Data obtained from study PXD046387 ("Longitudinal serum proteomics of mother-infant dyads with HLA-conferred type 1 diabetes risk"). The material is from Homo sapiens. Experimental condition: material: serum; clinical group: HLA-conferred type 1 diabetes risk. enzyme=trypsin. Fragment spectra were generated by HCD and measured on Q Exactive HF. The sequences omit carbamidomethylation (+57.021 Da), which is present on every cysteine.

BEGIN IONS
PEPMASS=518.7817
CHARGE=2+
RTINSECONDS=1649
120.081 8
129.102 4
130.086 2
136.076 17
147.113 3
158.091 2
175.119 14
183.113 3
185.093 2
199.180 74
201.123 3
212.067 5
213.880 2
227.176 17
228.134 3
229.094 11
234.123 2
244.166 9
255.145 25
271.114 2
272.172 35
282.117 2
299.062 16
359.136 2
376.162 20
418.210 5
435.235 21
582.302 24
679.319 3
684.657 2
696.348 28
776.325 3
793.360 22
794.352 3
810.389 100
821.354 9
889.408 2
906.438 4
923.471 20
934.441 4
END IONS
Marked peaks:
175.119	y1
272.172	y2
435.235	y3
582.302	y4
696.348	y5
810.389	y6
923.471	y7
227.176	b2
158.091	y1-NH3
255.145	y2-NH3
418.210	y3-NH3
679.319	y5-NH3
793.360	y6-NH3
199.180	a2
228.134	internal-LN
229.094	internal-NN
376.162	internal-NNF
120.081	F immonium
136.076	Y immonium
Ranking:
1. LLNNFYPR - 99%
Formula: C49H73N13O12
Error: -1.3 ppm
Explained intensity: 85%
Backbone bonds with an ion: 7 of 7
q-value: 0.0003